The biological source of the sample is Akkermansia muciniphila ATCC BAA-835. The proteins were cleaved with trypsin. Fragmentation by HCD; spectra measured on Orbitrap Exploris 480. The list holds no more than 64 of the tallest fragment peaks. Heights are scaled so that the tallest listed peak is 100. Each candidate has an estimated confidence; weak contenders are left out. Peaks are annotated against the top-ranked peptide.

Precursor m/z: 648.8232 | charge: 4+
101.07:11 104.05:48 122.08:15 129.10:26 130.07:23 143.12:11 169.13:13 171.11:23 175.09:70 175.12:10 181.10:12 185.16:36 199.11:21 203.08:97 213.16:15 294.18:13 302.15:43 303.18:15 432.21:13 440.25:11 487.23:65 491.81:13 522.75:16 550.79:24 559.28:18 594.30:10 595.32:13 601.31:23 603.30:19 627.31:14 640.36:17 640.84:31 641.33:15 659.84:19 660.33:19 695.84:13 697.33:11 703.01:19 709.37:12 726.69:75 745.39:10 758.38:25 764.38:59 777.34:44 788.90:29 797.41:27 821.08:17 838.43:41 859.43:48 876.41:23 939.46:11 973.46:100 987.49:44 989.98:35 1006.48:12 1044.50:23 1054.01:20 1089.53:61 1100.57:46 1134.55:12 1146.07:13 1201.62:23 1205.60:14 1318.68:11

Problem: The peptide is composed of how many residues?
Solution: Its length is 22 residues.

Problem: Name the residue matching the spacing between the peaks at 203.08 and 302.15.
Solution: The spacing comes out at 99.07. That corresponds to valine (V), residue mass 99.07.

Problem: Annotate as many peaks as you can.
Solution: 175.12 y1 +R, 303.18 y2 +Q, 777.34 y6, 876.41 y7 +V, 973.46 y8 +P, 487.23 y8^2, 1044.50 y9 +A, 522.75 y9^2, 939.46 y15^2, 989.98 y16^2 +T, 1054.01 y17^2 +Q, 703.01 y17^3, 1089.53 y18^2 +A, 726.69 y18^3, 1146.07 y19^2 +I, 764.38 y19^3, 797.41 y20^3 +V, 821.08 y21^3 +A, 203.08 b2 +MA, 302.15 b3 +V, 175.09 a2, 143.12 int. AV-CO, 171.11 int. AV, 185.16 int. VI-CO, 213.16 int. VI, 101.07 immonium Q, 104.05 immonium M

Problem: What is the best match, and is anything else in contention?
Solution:
  MAVIAQTQERYEKAPVETDEQR [0.99]

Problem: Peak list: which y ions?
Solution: y1, y2, y6, y7, y8, y9, y15, y16, y17, y18, y19, y20 and y21.

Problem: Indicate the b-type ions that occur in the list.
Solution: b2 and b3.

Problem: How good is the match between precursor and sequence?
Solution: -0.5 ppm, based on a calculated m/z of 648.8235.